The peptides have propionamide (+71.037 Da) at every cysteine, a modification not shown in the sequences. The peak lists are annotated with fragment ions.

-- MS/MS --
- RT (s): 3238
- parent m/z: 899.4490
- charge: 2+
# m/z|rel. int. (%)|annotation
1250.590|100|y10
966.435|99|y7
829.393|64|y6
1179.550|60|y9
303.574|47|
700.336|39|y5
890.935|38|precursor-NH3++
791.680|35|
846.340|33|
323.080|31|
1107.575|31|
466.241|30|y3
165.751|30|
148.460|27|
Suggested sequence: LSSFLANVHEAYYQR (fairly high, 90%)
Calculated monoisotopic mass: 1796.8846 Da
Explained intensity: 65%
Cleavages seen: 6 of 14
Protein: N-acetylgalactosamine kinase (GALK2, A0AAA9SZH8)
Observed mass: 1796.883 Da

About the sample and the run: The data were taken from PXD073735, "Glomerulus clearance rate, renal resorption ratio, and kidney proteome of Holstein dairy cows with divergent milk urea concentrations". The sample is from Bos taurus. Recorded for this sample: strain: German Holstein; material: kidney cortex and medulla; medium: total mixed ration, 15% crude protein. The protein sample was treated with trypsin for digestion. The mass spectrometer was Q Exactive HF.